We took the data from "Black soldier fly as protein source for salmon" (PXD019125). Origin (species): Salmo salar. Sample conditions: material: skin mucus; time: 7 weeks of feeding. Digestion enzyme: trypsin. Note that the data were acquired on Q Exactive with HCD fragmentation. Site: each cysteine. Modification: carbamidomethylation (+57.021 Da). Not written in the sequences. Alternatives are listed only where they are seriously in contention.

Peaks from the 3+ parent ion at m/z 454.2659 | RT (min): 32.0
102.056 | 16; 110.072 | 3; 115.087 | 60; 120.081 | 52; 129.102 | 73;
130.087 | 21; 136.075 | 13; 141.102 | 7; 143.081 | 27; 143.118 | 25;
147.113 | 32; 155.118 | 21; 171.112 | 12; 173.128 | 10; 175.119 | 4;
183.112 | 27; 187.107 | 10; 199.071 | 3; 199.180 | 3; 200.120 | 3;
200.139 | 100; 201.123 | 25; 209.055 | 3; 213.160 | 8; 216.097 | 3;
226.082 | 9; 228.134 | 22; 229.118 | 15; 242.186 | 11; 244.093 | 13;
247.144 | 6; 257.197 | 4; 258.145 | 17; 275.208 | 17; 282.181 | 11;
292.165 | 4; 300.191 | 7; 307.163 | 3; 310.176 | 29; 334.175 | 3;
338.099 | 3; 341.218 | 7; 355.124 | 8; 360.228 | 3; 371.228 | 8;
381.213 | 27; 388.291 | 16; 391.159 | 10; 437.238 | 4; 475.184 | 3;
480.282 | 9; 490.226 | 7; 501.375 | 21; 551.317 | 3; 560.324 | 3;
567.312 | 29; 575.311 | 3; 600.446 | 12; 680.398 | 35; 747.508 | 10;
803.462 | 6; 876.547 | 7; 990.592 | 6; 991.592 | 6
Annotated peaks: Imm-E (102.056), a2 (115.087), Imm-F (120.081), y1-H2O (129.102), y1-NH3 (130.087), b2 (143.081), y1 (147.113), y2-H2O (257.197), y2 (275.208), FVL internal (360.228), y3 (388.291), NEF internal (391.159), NEFV internal (490.226), y4 (501.375), y9-H2O²⁺ (551.317), y9²⁺ (560.324), y5 (600.446), y6 (747.508), y7 (876.547), y8 (990.592), y8 iso1 (991.592)
Candidates, best first: {"AAVENEFVLLKK": "near certain"}
Molecular formula: C63H105N15O18; Error: -0.2 ppm; Backbone bonds with an ion: 10 of 11; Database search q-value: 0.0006; Protein match: Keratin, type II cytoskeletal cochleal (LOC106566974, A0A1S3LJL6); Residues: 255-266; Neutral mass: 1359.776 Da; Residues whose order the peaks leave open: none